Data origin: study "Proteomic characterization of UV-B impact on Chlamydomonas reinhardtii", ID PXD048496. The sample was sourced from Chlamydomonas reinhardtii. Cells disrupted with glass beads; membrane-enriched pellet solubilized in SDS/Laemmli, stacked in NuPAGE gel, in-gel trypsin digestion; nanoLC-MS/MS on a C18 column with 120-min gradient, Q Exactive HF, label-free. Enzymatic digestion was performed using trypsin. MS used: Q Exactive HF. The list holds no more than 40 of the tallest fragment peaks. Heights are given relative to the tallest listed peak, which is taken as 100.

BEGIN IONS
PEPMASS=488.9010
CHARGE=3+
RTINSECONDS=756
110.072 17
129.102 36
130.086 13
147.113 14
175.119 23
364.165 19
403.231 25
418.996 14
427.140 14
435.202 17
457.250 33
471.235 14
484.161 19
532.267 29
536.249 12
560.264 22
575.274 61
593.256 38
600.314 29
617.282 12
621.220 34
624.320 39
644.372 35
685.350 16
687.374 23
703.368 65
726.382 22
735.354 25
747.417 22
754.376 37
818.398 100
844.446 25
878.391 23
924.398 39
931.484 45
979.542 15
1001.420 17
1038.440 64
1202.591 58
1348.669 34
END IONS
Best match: [Formyl]-TC[Carbamidomethyl]HGHPTLSEAVK
Confidence: 40%
Marked peaks: 147.113: y1; 747.417: y7; 427.140: b3; 484.161: b4; 621.220: b5; 129.102: y1-H2O; 130.086: y1-NH3; 1001.420: b9-H2O; 110.072: imm(H)